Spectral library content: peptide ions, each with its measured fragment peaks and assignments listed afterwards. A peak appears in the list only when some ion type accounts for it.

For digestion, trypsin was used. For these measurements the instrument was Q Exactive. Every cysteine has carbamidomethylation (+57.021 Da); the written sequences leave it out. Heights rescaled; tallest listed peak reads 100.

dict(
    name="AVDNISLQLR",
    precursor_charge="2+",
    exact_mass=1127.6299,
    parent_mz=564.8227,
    ions=[
    (84.045,7.0,"Imm-Q-NH3"),
    (86.097,42.8,"Imm-L/I"),
    (101.071,5.0,"Imm-Q"),
    (143.118,53.8,"a2"),
    (171.113,19.4,"b2"),
    (175.119,21.4,"y1"),
    (230.077,10.0,"DN internal"),
    (286.140,5.3,"b3"),
    (416.262,7.9,"y3"),
    (529.347,14.8,"y4"),
    (616.378,100.0,"y5"),
    (729.461,21.1,"y6"),
    (843.503,27.7,"y7"),
    (941.507,10.1,"y8-NH3"),
    (958.531,59.5,"y8")
]
)
How sure: 99%

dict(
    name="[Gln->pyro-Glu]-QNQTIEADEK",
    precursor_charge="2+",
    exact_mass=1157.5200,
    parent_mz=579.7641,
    ions=[
    (84.045,19.1,"a1"),
    (84.081,13.5,"Imm-K-NH3"),
    (86.097,100.0,"Imm-L/I"),
    (101.072,19.4,"Imm-Q"),
    (102.055,9.8,"Imm-E"),
    (129.102,25.3,"y1-H2O"),
    (147.113,14.3,"y1"),
    (437.179,10.5,"b4-H2O"),
    (462.219,12.4,"y4"),
    (573.253,9.0,"y5-H2O"),
    (591.262,19.2,"y5"),
    (704.341,15.2,"y6"),
    (805.395,10.1,"y7"),
    (915.446,19.6,"y8-H2O")
]
)
How sure: 90%

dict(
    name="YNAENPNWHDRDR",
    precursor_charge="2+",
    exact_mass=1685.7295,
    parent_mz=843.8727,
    ions=[
    (136.076,2.1,"Imm-Y"),
    (175.119,6.9,"y1"),
    (272.136,1.4,"y2-H2O"),
    (278.115,3.4,"b2"),
    (315.131,3.0,"NAE internal"),
    (349.152,1.8,"b3"),
    (428.239,2.0,"y3-H2O"),
    (446.248,1.4,"y3"),
    (834.869,1.7,"prec-H2O++"),
    (835.369,5.8,"prec-NH3++"),
    (867.389,1.0,"y6-NH3"),
    (1078.485,6.1,"y8-NH3"),
    (1095.510,2.1,"y8"),
    (1192.522,2.3,"y9-NH3"),
    (1209.555,8.0,"y9"),
    (1241.497,1.2,"b10"),
    (1397.612,1.2,"b11"),
    (1512.625,9.1,"b12"),
    (1686.739,100.0,"prec")
]
)
How sure: 99%

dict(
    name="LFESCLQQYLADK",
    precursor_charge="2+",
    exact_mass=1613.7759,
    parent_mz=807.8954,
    ions=[
    (120.081,82.4,"Imm-F"),
    (129.102,31.3,"y1-H2O"),
    (130.087,11.0,"y1-NH3"),
    (147.113,17.9,"y1"),
    (233.165,100.0,"a2"),
    (249.124,13.8,"FE-CO internal"),
    (261.160,41.0,"b2"),
    (262.140,19.7,"y2"),
    (277.118,18.4,"FE internal"),
    (333.177,37.4,"y3"),
    (446.261,28.3,"y4"),
    (609.324,42.1,"y5"),
    (720.361,16.3,"y6-NH3"),
    (737.383,24.9,"y6"),
    (848.417,24.0,"y7-NH3"),
    (865.442,31.2,"y7"),
    (978.527,33.7,"y8"),
    (1138.552,26.9,"y9"),
    (1225.588,63.2,"y10"),
    (1354.631,46.2,"y11")
]
)
How sure: 99%

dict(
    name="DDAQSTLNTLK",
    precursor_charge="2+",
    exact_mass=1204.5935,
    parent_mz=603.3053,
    ions=[
    (84.044,13.5,"Imm-Q-NH3"),
    (84.081,13.5,"Imm-K-NH3"),
    (86.097,47.9,"Imm-L/I"),
    (101.071,18.3,"Imm-Q"),
    (129.103,16.7,"y1-H2O"),
    (130.086,11.9,"y1-NH3"),
    (147.113,23.1,"y1"),
    (200.103,15.0,"AQ internal"),
    (203.066,30.4,"a2"),
    (216.098,10.2,"QS internal"),
    (231.061,76.9,"b2"),
    (260.197,8.3,"y2"),
    (274.104,10.4,"a3"),
    (302.098,20.4,"b3"),
    (329.182,14.2,"TLN internal"),
    (361.244,19.7,"y3"),
    (475.288,29.2,"y4"),
    (588.372,17.1,"y5"),
    (689.420,26.8,"y6"),
    (776.452,100.0,"y7"),
    (886.496,15.4,"y8-H2O"),
    (887.485,36.0,"y8-NH3"),
    (904.508,18.7,"y8")
]
)
How sure: 99%